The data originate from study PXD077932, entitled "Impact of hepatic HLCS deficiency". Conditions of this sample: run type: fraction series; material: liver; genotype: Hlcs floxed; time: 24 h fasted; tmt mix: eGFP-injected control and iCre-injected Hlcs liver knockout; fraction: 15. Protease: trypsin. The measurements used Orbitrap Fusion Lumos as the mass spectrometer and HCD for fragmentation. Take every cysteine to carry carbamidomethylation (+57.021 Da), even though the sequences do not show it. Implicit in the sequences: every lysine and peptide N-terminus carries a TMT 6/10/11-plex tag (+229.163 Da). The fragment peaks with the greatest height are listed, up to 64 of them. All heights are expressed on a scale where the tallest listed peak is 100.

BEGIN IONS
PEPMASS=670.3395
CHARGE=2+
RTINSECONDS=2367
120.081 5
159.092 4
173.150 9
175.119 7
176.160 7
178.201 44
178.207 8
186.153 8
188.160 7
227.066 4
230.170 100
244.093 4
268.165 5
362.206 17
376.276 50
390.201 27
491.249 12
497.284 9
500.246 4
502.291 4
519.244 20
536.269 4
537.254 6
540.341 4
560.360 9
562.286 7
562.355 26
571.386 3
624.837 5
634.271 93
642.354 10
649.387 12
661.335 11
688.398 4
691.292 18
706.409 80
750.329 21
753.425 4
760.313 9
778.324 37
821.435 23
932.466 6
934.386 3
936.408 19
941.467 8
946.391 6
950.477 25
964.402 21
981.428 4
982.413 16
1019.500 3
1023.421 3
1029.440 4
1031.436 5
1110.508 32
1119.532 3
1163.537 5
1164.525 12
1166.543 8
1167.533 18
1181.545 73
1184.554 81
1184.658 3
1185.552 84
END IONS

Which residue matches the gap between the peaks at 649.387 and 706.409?
The spacing of 57.022 matches glycine (G), whose residue mass is 57.021.

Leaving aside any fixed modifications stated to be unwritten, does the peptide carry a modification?
No modification to report.

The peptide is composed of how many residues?
Residue count: 7.

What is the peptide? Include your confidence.
CEDGSWK
Assignment confidence: very strong, 99%
Alternative assignments: nothing close

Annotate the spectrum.
m/z 159.092: imm(W)
m/z 230.170: whole tag
m/z 362.206: a1
m/z 376.276: y1
m/z 390.201: b1
m/z 491.249: a2
m/z 519.244: b2
m/z 562.355: y2
m/z 634.271: b3
m/z 649.387: y3
m/z 661.335: p-18^2
m/z 688.398: y4-18
m/z 691.292: b4
m/z 706.409: y4
m/z 750.329: a5
m/z 760.313: b5-18
m/z 778.324: b5
m/z 821.435: y5
m/z 932.466: y6-18
m/z 936.408: a6
m/z 946.391: b6-18
m/z 950.477: y6
m/z 964.402: b6